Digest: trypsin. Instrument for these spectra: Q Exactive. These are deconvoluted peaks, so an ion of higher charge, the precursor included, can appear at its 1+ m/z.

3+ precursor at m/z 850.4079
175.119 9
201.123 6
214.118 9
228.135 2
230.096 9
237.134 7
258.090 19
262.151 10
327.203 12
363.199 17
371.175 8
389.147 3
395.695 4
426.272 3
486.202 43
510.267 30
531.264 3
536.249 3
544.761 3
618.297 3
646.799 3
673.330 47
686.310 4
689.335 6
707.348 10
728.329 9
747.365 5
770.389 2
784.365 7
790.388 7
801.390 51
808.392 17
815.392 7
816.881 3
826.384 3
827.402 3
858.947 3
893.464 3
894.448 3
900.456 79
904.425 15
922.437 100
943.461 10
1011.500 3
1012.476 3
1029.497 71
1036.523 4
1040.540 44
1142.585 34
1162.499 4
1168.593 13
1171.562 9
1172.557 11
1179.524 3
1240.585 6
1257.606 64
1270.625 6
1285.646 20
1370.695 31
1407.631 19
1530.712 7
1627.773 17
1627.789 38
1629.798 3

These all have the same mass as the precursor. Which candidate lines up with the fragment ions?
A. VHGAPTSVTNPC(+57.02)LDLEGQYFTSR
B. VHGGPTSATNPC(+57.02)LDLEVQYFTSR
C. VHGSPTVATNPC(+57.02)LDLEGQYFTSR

B, which is VHGGPTSATNPC(+57.02)LDLEVQYFTSR.

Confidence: 99%
Peaks accounted for: 175.12 (y1 +R) | 262.15 (y2 +S) | 363.20 (y3 +T) | 510.27 (y4 +F) | 673.33 (y5 +Y) | 801.39 (y6 +Q) | 900.46 (y7 +V) | 1029.50 (y8 +E) | 1142.59 (y9 +L) | 1257.61 (y10 +D) | 1370.70 (y11 +L) | 1530.71 (y12 +C(+57.02)) | 1627.77 (y13 +P) | 237.13 (b2 +VH) | 707.35 (b8) | 808.39 (b9 +T) | 922.44 (b10 +N) | 1179.52 (b12 +PC(+57.02)) | 646.80 (b13++ +L) | 1407.63 (b14 +D) | 784.37 (y6-NH3) | 1011.50 (y8-H2O) | 1012.48 (y8-NH3) | 1240.59 (y10-NH3) | 531.26 (b6-H2O) | 618.30 (b7-H2O) | 689.34 (b8-H2O) | 790.39 (b9-H2O) | 395.70 (b9-H2O++) | 904.43 (b10-H2O) | 1162.50 (b12-NH3) | 894.45 (a10) | 228.14 (internal VQ) | 230.10 (internal PC(+57.02)-CO) | 258.09 (internal PC(+57.02)) | 371.18 (internal PC(+57.02)L) | 389.15 (internal C(+57.02)LD) | 486.20 (internal PC(+57.02)LD) | 728.33 (internal PC(+57.02)LDLE)